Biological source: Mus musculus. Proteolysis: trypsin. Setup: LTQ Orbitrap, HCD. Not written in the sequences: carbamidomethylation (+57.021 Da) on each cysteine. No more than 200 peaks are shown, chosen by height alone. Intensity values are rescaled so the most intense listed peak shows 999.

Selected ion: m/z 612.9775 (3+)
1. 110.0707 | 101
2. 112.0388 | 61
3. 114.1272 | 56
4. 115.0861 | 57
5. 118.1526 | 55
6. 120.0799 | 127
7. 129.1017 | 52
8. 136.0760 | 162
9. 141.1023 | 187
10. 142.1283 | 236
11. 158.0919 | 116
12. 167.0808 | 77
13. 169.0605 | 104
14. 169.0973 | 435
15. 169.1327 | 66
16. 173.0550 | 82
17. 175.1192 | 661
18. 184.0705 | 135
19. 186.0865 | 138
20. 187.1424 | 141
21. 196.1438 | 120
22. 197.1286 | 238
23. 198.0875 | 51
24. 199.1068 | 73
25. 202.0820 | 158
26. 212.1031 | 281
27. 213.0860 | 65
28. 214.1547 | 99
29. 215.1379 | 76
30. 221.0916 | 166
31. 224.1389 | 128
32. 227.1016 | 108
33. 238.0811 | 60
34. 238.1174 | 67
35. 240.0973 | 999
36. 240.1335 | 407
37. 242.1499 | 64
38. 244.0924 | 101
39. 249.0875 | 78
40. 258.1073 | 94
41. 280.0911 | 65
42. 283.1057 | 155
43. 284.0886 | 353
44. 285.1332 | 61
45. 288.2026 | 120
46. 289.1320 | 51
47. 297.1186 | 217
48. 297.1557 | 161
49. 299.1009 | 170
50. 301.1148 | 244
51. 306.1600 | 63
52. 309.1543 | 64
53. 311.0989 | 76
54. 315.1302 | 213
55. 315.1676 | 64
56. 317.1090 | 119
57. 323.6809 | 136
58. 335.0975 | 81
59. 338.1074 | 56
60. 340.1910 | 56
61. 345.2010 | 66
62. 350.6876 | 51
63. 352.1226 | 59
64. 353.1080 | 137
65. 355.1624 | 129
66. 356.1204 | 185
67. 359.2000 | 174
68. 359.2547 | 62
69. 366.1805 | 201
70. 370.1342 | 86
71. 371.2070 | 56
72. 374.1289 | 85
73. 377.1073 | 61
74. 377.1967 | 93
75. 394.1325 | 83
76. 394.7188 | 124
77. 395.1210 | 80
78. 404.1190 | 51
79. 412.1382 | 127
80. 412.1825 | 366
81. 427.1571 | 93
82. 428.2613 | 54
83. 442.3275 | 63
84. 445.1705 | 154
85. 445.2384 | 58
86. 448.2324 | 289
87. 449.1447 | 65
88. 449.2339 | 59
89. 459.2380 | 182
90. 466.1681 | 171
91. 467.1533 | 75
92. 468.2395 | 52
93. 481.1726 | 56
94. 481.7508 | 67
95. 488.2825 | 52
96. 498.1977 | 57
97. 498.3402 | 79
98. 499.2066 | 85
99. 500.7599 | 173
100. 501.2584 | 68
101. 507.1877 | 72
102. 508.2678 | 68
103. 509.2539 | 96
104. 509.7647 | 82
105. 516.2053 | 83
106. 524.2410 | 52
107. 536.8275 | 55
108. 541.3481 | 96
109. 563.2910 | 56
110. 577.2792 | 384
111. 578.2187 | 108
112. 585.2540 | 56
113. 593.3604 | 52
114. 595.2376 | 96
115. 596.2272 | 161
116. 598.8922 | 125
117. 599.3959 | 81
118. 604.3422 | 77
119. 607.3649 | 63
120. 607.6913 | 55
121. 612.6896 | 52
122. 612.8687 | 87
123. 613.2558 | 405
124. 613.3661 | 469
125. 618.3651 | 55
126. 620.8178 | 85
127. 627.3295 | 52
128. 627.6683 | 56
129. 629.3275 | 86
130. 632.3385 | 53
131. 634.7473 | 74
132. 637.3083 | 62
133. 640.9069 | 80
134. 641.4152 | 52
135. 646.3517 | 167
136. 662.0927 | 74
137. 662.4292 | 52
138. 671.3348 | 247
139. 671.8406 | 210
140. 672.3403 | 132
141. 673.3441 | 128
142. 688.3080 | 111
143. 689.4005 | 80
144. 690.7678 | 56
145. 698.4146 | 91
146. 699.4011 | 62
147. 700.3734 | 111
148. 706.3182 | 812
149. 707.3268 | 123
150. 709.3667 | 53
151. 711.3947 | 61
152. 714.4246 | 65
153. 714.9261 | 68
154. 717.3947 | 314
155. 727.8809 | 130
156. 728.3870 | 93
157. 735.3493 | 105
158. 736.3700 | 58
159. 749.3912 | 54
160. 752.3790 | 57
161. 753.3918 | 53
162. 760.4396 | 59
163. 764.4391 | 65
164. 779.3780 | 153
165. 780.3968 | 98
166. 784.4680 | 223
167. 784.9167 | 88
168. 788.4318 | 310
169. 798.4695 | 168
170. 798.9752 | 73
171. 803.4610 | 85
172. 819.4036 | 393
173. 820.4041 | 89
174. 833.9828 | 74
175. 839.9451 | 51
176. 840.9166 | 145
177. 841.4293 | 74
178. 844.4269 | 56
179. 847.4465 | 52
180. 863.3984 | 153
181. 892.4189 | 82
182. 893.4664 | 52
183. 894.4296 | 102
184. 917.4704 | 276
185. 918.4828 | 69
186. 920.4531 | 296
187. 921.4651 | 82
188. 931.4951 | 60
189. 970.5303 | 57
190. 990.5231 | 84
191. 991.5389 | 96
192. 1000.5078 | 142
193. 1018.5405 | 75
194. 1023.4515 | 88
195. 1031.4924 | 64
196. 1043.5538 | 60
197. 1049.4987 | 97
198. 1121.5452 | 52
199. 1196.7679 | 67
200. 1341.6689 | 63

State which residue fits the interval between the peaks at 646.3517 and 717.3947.
The residue matching the gap of 71.0430 is alanine (A), residue mass 71.0371.

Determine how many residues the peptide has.
It contains 16 residues.

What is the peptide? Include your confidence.
(+28.03)-QGK(+28.03)FEAAETLEEAAMR
Assignment confidence: high

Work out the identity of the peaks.
F immonium 120.0799
a1+ 129.1017
y1-NH3+ 158.0919
y1+ 175.1192
y2-NH3+ 289.1320
y2+ 306.1600
b5-NH3++ 315.1676
b5++ 323.6809
b6-NH3++ 350.6876
b6++ 359.2000
y3+ 377.1967
b7++ 394.7188
y4+ 448.2324
y4+ iso1 449.2339
b8++ 459.2380
b9-H2O++ 500.7599
b9-H2O++ iso1 501.2584
b9++ 509.7647
y5+ 577.2792
a5+ 618.3651
b5-NH3+ 629.3275
b5+ 646.3517
y6-H2O+ 688.3080
a6+ 689.4005
b6-NH3+ 700.3734
y6+ 706.3182
y6+ iso1 707.3268
b6+ 717.3947
a7+ 760.4396
b7+ 788.4318
y7+ 819.4036
y7+ iso1 820.4041
y15++ 840.9166
b8+ 917.4704
y8+ 920.4531
b9-H2O+ 1000.5078
y9-H2O+ 1031.4924
y9+ 1049.4987

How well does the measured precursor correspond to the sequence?
That is an error of +1.0 ppm, since the calculated m/z is 612.9769.

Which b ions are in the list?
b5, b6, b7, b8 and b9.

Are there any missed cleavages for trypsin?
Zero missed sites.